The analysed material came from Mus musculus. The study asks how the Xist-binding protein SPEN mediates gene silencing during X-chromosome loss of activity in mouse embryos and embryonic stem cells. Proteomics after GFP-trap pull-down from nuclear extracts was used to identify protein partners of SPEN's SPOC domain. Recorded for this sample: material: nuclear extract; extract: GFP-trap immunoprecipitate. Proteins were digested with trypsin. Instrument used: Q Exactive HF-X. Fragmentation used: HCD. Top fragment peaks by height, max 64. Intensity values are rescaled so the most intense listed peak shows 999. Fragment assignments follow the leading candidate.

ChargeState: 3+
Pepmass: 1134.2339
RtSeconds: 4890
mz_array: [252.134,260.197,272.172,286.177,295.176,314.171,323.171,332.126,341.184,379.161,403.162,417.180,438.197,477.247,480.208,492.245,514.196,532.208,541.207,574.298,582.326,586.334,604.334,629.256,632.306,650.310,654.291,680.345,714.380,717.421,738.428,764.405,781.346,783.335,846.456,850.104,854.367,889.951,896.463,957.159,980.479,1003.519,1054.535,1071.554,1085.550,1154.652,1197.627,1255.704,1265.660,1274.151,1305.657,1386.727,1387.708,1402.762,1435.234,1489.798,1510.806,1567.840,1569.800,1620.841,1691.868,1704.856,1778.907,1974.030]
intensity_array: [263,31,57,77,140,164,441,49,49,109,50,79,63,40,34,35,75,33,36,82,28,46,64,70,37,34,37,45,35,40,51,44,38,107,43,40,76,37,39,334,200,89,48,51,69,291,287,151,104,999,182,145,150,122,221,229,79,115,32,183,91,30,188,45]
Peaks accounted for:
PPG internal 252.134
y2 260.197
a3 286.177
b3 314.171
PPGA internal 323.171
LCD internal 332.126
APAT internal 341.184
ALCD internal 403.162
b4 417.180
PPGAPG internal 477.247
b5-H2O 514.196
b5 532.208
y5 604.334
b6 629.256
y6 717.421
b8 783.335
y7 846.456
b9 854.367
y21^2 1071.554
y26-NH3^2 1265.660
y26^2 1274.151
y29^2 1386.727
y30^2 1435.234
y14 1510.806
y15 1567.840
y19 1974.030
Possible peptides: {"(ac)-SALCDPPGAPGPPGPAPATHGPAPLSAQELSQEIK": "90%"}
Precursor mass error: +0.9 ppm; Share of listed intensity explained: 48%; Backbone bonds with an ion: 14 of 34; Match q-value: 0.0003; Species: Mus musculus; Observed mass: 3399.680 Da